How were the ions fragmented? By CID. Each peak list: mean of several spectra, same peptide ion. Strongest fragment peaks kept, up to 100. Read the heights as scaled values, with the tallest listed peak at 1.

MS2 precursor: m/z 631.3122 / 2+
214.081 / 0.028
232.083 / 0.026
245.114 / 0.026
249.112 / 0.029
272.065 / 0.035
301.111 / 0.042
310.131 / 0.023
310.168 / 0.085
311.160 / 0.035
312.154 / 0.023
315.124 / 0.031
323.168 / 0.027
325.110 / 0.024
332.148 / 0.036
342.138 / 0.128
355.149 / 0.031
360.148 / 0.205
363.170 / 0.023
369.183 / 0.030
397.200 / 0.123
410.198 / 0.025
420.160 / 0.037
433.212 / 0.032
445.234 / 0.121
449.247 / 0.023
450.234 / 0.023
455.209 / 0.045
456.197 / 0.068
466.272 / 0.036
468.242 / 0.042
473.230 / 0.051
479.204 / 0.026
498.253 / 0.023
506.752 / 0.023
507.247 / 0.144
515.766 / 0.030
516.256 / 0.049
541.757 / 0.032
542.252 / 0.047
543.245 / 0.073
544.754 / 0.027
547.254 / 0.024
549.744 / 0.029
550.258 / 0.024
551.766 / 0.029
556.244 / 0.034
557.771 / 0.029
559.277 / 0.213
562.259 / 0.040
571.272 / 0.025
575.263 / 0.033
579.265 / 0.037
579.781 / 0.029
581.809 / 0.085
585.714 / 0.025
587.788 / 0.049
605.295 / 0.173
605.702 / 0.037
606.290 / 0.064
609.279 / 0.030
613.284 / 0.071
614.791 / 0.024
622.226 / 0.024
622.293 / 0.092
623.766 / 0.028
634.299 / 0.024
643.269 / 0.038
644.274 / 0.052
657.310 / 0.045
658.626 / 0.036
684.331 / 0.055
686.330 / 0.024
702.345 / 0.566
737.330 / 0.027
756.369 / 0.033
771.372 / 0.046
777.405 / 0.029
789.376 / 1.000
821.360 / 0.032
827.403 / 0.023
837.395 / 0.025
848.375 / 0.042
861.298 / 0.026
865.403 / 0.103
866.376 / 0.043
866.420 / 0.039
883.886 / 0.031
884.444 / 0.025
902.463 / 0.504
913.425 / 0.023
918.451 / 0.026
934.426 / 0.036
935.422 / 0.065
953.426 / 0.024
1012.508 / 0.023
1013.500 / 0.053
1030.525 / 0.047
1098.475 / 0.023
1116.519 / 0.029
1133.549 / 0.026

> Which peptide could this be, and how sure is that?
SGSQISPHASYK, 0.99

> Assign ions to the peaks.
214.081 is b3-H2O+, 310.168 is y2+, 332.148 is a4+, 342.138 is b4-H2O+, 360.148 is b4+, 397.200 is y3+, 433.212 is b9++, 445.234 is a5+, 450.234 is y4-H2O+, 455.209 is b5-H2O+, 456.197 is b5-NH3+, 468.242 is y4+, 473.230 is b5+, 506.752 is y9-H2O++, 507.247 is y9-NH3++, 515.766 is y9++, 542.252 is b6-H2O+, 549.744 is b11-NH3++, 556.244 is internal PHASY, 559.277 is y10++, 579.265 is y11-NH3++, 587.788 is y11++, 605.295 is y5+, 606.290 is y5+ 13C, 622.293 is prec-H2O++, 657.310 is b7+, 684.331 is y6-H2O+, 702.345 is y6+, 771.372 is y7-H2O+, 789.376 is y7+, 848.375 is b9-NH3+, 865.403 is b9+, 866.420 is b9+ 13C, 884.444 is y8-H2O+, 902.463 is y8+, 934.426 is b10-H2O+, 935.422 is b10-NH3+, 1012.508 is y9-H2O+, 1013.500 is y9-NH3+, 1030.525 is y9+, 1098.475 is b11-NH3+